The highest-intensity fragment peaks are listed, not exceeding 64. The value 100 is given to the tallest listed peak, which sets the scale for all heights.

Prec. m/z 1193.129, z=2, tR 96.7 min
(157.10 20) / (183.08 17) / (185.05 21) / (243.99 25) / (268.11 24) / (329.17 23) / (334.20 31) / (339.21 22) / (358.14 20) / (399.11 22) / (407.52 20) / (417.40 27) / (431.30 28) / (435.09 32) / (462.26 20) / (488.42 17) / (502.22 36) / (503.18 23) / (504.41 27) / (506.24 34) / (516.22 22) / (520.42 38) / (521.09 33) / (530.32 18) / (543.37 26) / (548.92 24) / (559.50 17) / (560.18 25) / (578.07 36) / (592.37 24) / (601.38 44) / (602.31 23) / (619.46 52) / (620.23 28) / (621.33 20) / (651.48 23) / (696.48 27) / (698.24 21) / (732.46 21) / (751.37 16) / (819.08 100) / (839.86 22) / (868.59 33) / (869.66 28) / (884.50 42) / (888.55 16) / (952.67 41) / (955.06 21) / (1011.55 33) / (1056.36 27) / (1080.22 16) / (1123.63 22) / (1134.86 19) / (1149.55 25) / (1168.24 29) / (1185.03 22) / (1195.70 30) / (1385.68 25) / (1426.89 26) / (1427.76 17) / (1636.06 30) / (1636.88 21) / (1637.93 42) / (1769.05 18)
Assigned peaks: y(3) +LER = 417.40; y(4) +A = 488.42; y(5) +A = 559.50; y(8) +PVI = 868.59; y(11)(2+) +DEA = 592.37; y(16) = 1636.06; b(5) = 520.42; b(6) +V = 619.46; b(4)-18 = 339.21; b(6)-18 = 601.38; b(7)-18 = 732.46; b(6)-18 isotope = 602.31; y(16) isotope = 1636.88
Matches:
- LATAYVMPLGGQDEAPVIAALER	highly likely
Mods: none
Chemical formula: C106H173N27O33S
Calculated monoisotopic mass: 2384.2410 Da
Matched intensity: 21%
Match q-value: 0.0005
Taxon: Methylorubrum extorquens
Precursor neutral mass: 2384.243 Da
Order not shown by the fragments: L1-Y5, P8-Q12, D13-A15, P16-I18, L21-R23

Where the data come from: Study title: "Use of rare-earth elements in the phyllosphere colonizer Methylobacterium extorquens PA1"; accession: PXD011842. The sample under study is from Methylorubrum extorquens PA1. The sample: strain: PA1; material: bacterial cells. The digesting enzyme was trypsin. MS instrument: Orbitrap Fusion | fragmentation: HCD. The fragment scans are low resolution (about ±0.5 m/z).